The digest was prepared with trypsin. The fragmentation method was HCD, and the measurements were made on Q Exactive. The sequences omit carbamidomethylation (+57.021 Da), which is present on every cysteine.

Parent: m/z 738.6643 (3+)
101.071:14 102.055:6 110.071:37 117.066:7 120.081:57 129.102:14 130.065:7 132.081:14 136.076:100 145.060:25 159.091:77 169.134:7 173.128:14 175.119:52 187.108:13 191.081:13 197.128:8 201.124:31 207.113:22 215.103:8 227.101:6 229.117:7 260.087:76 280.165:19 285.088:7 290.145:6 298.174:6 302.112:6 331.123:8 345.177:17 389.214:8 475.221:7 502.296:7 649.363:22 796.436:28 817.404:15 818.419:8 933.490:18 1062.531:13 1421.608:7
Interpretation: SGDIAYWDEDEHFFIVDR (50%) / SGDLAYWDEDEHFFIVDR (50%)
Leucine and isoleucine cannot be told apart here.
Neutral mass: 2212.971 Da
Identified fragments under the best match:
136.076  immonium Y
159.091  immonium W
260.087  b3+
120.081  immonium F
175.119  y1+
110.071  immonium H
201.124  int DI-CO
796.436  y6+
145.060  b2+
649.363  y5+
933.490  y7+
1062.531  y8+
187.108  int VD-CO
389.214  y3+
215.103  int VD
229.117  int DI
117.066  a2+
502.296  y4+
302.112  int WD
102.055  immonium E
290.145  y2+